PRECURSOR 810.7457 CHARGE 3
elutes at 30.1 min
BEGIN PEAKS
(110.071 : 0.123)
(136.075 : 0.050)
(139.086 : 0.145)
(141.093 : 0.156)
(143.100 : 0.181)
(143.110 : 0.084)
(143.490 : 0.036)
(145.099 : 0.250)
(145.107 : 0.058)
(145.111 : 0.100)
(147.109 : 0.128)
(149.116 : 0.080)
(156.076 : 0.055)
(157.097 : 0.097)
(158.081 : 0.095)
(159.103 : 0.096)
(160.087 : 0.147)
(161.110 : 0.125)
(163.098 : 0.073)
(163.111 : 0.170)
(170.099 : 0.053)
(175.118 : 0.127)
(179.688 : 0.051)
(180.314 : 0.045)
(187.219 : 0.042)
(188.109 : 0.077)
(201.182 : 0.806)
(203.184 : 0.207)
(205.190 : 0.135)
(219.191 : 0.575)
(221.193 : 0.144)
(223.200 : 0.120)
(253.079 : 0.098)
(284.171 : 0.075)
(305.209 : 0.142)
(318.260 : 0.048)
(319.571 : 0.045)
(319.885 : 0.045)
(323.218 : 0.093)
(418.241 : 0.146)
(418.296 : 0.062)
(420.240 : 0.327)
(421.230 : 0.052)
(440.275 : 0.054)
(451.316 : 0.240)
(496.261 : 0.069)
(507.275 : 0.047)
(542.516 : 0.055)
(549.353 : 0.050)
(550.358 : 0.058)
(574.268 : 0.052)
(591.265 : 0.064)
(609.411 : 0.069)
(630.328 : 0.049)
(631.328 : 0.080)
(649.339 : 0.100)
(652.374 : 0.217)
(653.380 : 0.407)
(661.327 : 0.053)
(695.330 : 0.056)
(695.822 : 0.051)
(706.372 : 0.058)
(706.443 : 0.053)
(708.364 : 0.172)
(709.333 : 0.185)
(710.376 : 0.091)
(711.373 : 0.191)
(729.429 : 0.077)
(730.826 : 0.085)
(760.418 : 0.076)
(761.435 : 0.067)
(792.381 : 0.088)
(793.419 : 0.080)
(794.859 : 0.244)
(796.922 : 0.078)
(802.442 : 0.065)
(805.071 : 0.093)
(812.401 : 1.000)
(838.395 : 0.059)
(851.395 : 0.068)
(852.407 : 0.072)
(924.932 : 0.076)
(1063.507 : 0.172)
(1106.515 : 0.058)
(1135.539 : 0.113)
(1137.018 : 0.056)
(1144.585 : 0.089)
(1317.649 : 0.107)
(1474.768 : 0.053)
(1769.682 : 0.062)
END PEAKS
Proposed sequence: [iTRAQ8plex]-DSSDEEREHAQIFMK[iTRAQ8plex] (good)
Modifications: an iTRAQ 8-plex tag on the N-terminus and an iTRAQ 8-plex tag on K15
Precursor error: +1.9 ppm
Share of listed intensity explained: 16%
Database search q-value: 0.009
Order not fixed by the main ion series: S3-D4, E6-A10
Identified fragments:
mz,ion
110.071,imm(H)
305.209,cleaved tag
420.240,b1
451.316,y1
507.275,b2
709.333,b4
729.429,y3
730.826,b10(2+)
794.859,b11(2+)
796.922,y10(2+)
805.071,precursor-17(3+)
851.395,b12(2+)
924.932,b13(2+)

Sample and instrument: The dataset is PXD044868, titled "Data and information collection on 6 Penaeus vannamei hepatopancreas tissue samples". Species of origin: Penaeus vannamei. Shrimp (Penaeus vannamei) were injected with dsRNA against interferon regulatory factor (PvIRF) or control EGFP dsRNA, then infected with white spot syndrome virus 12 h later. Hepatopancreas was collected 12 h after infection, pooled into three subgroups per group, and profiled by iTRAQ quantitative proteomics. Sample details: material: hepatopancreas; treatment: white spot syndrome virus infection; time: 12 h post infection. Proteolysis was carried out with trypsin. MS instrument: Q Exactive HF.